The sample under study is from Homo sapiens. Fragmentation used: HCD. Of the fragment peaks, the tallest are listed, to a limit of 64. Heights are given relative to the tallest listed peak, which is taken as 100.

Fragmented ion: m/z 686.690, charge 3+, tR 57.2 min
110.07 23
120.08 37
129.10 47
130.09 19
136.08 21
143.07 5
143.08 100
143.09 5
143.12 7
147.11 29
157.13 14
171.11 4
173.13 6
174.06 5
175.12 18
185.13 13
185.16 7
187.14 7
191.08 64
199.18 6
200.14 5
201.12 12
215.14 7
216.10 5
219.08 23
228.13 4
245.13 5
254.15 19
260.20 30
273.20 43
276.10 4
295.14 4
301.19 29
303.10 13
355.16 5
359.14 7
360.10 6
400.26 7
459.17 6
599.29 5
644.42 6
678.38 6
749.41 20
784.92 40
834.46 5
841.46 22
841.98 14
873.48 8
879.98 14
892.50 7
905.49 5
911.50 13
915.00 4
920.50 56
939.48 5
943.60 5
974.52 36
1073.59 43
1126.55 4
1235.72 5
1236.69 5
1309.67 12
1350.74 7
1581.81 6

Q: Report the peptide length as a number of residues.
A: The peptide has 18 residues.

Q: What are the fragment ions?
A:
147.11	y1 +K
260.20	y2 +I
187.14	y3^2+ +I
943.60	y8
1235.72	y10 +EY
1350.74	y11 +D
749.41	y12^2+ +F
784.92	y13^2+ +A
841.46	y14^2+ +L
920.50	y16^2+ +GT
219.08	b2 +SM
276.10	b3 +G
129.10	y1-H2O
130.09	y1-NH3
911.50	y16-H2O^2+
359.14	b4-H2O
191.08	a2
120.08	imm(F)
136.08	imm(Y)

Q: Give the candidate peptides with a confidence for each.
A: SMGTLAFDEYGRPFLIIK - 0.99

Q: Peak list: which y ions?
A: y1, y2, y3, y8, y10, y11, y12, y13, y14 and y16.

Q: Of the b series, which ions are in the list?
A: b2 and b3.